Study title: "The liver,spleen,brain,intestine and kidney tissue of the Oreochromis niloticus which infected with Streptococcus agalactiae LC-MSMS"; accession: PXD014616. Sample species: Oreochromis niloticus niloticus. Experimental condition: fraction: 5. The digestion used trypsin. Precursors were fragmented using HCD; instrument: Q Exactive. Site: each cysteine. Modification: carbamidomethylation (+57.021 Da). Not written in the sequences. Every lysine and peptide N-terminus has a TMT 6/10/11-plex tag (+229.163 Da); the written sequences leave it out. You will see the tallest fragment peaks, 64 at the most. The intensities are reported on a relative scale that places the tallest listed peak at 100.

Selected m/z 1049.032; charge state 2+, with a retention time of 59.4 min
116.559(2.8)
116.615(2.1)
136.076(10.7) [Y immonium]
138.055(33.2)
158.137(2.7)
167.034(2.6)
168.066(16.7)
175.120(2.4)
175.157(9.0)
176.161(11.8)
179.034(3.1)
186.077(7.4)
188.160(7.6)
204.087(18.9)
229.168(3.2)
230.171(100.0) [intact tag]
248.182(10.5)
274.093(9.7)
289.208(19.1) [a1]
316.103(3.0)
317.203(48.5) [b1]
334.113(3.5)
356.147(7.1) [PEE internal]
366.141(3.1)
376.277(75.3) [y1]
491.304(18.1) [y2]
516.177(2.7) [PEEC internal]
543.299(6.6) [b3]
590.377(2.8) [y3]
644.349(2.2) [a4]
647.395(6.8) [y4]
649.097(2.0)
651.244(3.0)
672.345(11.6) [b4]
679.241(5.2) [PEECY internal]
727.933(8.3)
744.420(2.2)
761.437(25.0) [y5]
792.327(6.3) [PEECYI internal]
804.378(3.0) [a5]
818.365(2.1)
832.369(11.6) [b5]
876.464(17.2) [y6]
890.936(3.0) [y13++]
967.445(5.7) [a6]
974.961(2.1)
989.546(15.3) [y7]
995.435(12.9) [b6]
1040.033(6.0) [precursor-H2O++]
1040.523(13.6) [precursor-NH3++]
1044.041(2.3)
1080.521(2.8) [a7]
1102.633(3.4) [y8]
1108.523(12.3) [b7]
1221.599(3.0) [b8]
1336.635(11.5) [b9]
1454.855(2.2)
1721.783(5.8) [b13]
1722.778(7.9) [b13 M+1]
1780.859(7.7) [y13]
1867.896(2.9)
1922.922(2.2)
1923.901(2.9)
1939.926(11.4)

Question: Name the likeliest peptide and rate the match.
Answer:
1. SPEECYILDNGVDK 0.99

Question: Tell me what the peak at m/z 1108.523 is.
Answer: That's b7 at m/z 1108.523, in other words the first 7 residues (SPEECYI), charge 1+.

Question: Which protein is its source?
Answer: Scinderin like b (scinlb, A0A669DXB4), residues 316 to 329.